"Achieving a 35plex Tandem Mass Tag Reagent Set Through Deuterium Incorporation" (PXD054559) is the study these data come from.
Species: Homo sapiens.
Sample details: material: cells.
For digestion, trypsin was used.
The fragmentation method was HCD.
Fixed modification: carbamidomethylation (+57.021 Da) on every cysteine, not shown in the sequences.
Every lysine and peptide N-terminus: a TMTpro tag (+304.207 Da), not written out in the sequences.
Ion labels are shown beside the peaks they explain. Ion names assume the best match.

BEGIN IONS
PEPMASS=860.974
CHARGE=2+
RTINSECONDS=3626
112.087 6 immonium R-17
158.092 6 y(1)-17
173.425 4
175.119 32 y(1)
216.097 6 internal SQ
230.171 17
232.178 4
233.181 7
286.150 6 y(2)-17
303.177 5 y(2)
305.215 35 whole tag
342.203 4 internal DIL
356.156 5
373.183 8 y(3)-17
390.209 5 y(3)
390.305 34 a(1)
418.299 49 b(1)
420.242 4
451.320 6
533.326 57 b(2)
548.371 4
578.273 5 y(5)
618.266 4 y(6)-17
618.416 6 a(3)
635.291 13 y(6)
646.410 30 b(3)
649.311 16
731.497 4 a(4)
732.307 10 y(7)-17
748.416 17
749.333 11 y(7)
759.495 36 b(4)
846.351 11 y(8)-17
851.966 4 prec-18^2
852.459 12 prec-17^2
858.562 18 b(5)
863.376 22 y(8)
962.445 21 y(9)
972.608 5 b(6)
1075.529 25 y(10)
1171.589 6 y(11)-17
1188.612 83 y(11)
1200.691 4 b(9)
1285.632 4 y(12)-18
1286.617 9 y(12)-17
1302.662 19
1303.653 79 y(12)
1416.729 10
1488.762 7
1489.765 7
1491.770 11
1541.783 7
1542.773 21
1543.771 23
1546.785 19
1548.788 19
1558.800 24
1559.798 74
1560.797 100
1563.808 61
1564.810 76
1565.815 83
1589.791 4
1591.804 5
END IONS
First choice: IDILVNNGGMSQR
Certainty: 99%
Mods: only the fixed ones; Elemental formula: C66[13C]7H126N20[15N]2O23S; Calculated monoisotopic mass: 1719.9262 Da; Bond coverage: 12 of 12; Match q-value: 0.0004; Protein match: Dehydrogenase/reductase SDR family member 7 (DHRS7, Q9Y394); Residues the ladder does not order: none